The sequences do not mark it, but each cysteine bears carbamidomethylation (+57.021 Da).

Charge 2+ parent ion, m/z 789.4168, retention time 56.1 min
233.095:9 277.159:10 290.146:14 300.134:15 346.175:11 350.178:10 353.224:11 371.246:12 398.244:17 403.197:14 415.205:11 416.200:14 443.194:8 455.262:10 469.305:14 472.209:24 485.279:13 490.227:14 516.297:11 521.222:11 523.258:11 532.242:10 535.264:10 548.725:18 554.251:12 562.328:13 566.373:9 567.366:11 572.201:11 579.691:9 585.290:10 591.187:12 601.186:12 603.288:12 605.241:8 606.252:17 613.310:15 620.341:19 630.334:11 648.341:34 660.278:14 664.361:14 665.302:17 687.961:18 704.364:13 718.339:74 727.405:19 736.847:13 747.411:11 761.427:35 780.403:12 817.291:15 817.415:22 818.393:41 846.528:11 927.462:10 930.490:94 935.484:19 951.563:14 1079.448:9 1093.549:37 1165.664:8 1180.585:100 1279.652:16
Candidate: LGQVSYLVLDEADR
Certainty: 0.99
Modifications: none
Molecular formula: C69H112N18O24
Monoisotopic mass: 1576.8097 Da
Error: +5.9 ppm
Share of listed intensity explained: 48%
Backbone bonds with an ion: 10 of 13
Species: Chlamydomonas reinhardtii
Precursor neutral mass: 1576.819 Da
Order taken from the database: L1-G2, E11-A12, D13-R14
Explained peaks: 290.15 (y2); 398.24 (b4); 472.21 (y4-H2O); 485.28 (b5); 490.23 (y4); 605.24 (y5); 620.34 (a6); 630.33 (b6-H2O); 648.34 (b6); 704.36 (y12++); 718.34 (y6); 761.43 (b7); 780.40 (p-H2O++); 817.42 (y7); 930.49 (y8); 1093.55 (y9); 1180.59 (y10); 1279.65 (y11)

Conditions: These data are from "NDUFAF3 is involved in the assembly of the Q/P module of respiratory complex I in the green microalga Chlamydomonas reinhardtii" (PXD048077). Sample: Chlamydomonas reinhardtii. The digestion used trypsin. Instrument of acquisition: Q Exactive.